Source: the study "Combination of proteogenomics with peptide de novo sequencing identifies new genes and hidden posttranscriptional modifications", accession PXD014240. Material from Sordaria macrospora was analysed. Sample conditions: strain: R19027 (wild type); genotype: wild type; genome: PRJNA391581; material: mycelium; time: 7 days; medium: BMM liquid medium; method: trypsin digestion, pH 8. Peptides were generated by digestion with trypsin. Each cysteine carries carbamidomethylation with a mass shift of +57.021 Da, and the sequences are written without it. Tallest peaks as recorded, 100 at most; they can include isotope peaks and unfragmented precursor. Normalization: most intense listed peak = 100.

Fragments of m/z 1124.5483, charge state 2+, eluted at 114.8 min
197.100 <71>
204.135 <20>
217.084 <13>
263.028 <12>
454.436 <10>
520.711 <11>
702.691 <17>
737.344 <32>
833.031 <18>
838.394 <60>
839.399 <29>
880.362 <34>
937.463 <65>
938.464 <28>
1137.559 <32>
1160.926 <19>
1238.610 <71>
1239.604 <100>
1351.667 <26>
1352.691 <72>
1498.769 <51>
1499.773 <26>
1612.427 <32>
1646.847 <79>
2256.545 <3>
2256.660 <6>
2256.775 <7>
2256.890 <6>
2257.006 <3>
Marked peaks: 204.135 -> y2, 737.344 -> y6, 838.394 -> y7, 937.463 -> y8, 1137.559 -> y10, 1238.610 -> y11, 1498.769 -> y13, 217.084 -> b2, 880.362 -> b8-NH3, 839.399 -> y7 iso1, 938.464 -> y8 iso1, 1239.604 -> y11 iso1, 1499.773 -> y13 iso1
Best hit: DTNGSQFFITTVVTSW(diox)LDGK
How sure: doubtful, 35%